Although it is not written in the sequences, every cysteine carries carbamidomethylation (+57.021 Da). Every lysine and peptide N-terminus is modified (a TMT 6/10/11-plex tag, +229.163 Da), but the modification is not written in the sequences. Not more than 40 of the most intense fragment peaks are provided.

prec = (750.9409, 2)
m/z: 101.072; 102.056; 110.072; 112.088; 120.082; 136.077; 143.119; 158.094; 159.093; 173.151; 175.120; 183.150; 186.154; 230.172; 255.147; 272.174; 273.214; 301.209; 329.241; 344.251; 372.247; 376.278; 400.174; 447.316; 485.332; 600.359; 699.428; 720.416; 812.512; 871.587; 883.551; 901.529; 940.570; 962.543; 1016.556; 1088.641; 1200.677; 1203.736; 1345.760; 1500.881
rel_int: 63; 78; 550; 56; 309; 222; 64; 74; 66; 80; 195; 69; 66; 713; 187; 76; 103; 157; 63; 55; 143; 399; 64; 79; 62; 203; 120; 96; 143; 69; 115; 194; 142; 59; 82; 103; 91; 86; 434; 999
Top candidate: AAIDVLAGFAAPR (near certain, 99%)
Theoretical neutral mass: 1499.8663 Da
Precursor error: +0.6 ppm
Share of listed intensity explained: 61%
Bonds covered: 10 of 12
Observed mass: 1499.867 Da
Order not shown by the fragments: F9-A11
Peak annotations: 112.088 (immonium R-17), 120.082 (immonium F), 158.094 (y1-17), 175.120 (y1), 230.172 (intact tag), 255.147 (y2-17), 272.174 (y2), 273.214 (a1), 301.209 (b1), 344.251 (a2), 372.247 (b2), 485.332 (b3), 600.359 (b4), 699.428 (b5), 812.512 (b6), 883.551 (b7), 901.529 (y9), 940.570 (b8), 1016.556 (y10), 1200.677 (y12), 1500.881 (parent)

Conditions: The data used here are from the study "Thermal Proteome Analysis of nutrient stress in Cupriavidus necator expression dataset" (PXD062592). Species: Cupriavidus necator H16. The digest was prepared with trypsin. The mass spectrometer used for acquisition was Q Exactive. These are deconvoluted peaks, so an ion of higher charge, the precursor included, can appear at its 1+ m/z.